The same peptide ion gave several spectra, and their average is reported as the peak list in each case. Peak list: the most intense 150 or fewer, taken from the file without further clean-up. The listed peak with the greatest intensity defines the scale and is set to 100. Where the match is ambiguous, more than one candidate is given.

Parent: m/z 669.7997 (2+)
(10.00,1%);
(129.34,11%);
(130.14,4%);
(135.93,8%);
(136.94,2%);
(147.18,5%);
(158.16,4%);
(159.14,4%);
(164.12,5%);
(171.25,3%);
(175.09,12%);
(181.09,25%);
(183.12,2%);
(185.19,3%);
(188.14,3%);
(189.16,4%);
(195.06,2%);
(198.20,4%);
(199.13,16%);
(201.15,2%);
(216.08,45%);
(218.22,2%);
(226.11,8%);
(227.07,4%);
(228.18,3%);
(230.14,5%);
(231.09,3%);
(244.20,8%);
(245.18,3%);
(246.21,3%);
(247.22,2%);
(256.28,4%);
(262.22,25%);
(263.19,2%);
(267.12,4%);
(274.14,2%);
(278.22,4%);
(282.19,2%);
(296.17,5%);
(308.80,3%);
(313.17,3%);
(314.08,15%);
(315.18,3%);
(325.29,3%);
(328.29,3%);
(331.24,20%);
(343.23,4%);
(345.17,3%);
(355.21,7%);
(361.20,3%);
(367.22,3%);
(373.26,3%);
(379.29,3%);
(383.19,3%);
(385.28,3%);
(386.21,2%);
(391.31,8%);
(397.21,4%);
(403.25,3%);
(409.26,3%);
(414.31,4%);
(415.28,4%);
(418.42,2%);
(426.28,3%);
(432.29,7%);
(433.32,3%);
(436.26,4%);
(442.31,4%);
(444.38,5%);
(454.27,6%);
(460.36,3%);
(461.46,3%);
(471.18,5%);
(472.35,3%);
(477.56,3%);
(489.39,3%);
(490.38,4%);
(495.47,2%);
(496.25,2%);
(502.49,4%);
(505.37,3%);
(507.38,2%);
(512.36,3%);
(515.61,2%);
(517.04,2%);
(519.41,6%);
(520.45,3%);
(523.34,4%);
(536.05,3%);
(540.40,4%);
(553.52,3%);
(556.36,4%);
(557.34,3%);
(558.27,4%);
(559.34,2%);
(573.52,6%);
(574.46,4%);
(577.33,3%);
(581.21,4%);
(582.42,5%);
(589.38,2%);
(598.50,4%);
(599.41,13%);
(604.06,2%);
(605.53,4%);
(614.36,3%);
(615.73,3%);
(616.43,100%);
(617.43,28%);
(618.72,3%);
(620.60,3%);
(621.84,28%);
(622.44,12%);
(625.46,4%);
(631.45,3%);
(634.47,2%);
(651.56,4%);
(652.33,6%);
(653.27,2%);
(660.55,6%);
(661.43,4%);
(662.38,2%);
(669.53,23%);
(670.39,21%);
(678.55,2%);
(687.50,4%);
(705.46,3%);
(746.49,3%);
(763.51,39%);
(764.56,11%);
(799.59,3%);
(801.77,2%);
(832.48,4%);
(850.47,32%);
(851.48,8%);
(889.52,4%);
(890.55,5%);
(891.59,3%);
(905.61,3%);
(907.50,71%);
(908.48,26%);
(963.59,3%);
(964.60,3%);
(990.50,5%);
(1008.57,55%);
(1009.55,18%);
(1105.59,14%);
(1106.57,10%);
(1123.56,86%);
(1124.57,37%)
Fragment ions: 175.09 y1+ | 262.22 y2+ | 391.31 y3+ | 519.41 y4+ | 616.43 y5+ | 763.51 y6+ | 850.47 y7+ | 907.50 y8+ | 1008.57 y9+ | 1123.56 y10+ | 216.08 b2+ | 331.24 b3+ | 432.29 b4+ | 158.16 y1-NH3+ | 244.20 y2-H2O+ | 599.41 y5-NH3+ | 832.48 y7-H2O+ | 889.52 y8-H2O+ | 990.50 y9-H2O+ | 1105.59 y10-H2O+ | 198.20 b2-H2O+ | 199.13 b2-NH3+ | 313.17 b3-H2O+ | 314.08 b3-NH3+ | 414.31 b4-H2O+ | 558.27 b6-H2O+ | 188.14 a2+ | 433.32 b4+ isotope | 520.45 y4+ isotope | 617.43 y5+ isotope | 764.56 y6+ isotope | 851.48 y7+ isotope | 908.48 y8+ isotope | 1009.55 y9+ isotope | 1124.57 y10+ isotope
Sequence: SQDTGSFPQESR
Probability: 0.99
Not ruled out: none
Modified residues: none | Formula: C54H83N17O23

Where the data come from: Taxon: Zea mays. Dissociation method: HCD. The fragment scans are low resolution (about ±0.5 m/z).